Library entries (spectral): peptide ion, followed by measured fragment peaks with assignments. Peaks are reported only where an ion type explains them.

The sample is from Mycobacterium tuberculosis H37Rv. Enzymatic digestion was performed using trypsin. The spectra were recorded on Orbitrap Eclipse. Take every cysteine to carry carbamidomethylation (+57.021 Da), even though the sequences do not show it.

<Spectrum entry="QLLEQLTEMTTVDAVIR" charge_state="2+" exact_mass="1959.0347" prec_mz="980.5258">
<MZ>175.12 214.15 224.14 242.15 271.18 288.20 337.22 338.21 353.18 355.24 371.19 458.31 466.27 484.28 573.33 773.46 874.50 1005.54 1134.59 1235.63 1348.72 1476.77</MZ>
<intensity>55 49 23 47 14 14 15 20 17 32 24 82 15 16 18 25 46 51 43 100 42 14</intensity>
<label>"y1" "a2" "b2-H2O" "b2" "y2-NH3" "y2" "b3-H2O" "b3-NH3" "LEQ-H2O internal" "b3" "LEQ internal" "y4" "b4-H2O" "b4" "y5" "y7" "y8" "y9" "y10" "y11" "y12" "y13"</label>
</Spectrum>
Confidence in the match: almost certain

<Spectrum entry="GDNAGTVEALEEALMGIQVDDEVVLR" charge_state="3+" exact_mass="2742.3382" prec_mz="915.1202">
<MZ>143.12 157.13 171.11 175.12 185.13 201.09 201.12 242.15 243.13 259.09 271.18 287.10 288.20 299.17 302.15 314.17 358.14 387.27 443.21 459.17 486.34 498.20 527.78 597.27 598.25 615.38 730.41 845.44 911.41 944.50 1039.47 1054.55 1055.54 1072.56 1185.64 1225.64 1239.54 1240.55 1242.67 1257.57 1373.71</MZ>
<intensity>14 12 8 30 6 7 6 7 7 10 7 7 20 12 7 10 12 23 14 8 18 10 23 13 8 41 42 74 6 87 7 22 46 91 19 12 6 8 100 15 34</intensity>
<label>"GI-CO internal" "AL-CO internal" "GI internal" "y1" "AL internal" "EA internal" "TV internal" "IQ internal" "LE internal" "EE internal" "y2-NH3" "b3" "y2" "GIQ internal" "LMG internal" "EAL internal" "b4" "y3" "EALE internal" "VDDE internal" "y4" "b6-H2O" "y9-H2O++" "b7-H2O" "b7-NH3" "y5" "y6" "y7" "b10-NH3" "y8" "b11-H2O" "y9-H2O" "y9-NH3" "y9" "y10" "y11-NH3" "b13-H2O" "b13-NH3" "y11" "b13" "y12"</label>
</Spectrum>
Confidence in the match: almost certain

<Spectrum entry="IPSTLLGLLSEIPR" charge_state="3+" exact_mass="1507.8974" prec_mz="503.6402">
<MZ>129.11 175.12 255.15 272.17 385.26 399.23 484.31 494.29 512.31 514.30 569.33 601.33 654.42 664.41 682.42 714.41 767.51 795.50</MZ>
<intensity>3 7 19 18 25 14 8 5 14 29 14 100 12 6 26 27 6 11</intensity>
<label>"imm(R)" "y1" "y2-NH3" "y2" "y3" "b4" "a5" "b5-H2O" "b5" "y4" "PSTLLG internal" "y5" "a7" "b7-H2O" "b7" "y6" "a8" "b8"</label>
</Spectrum>
Confidence in the match: almost certain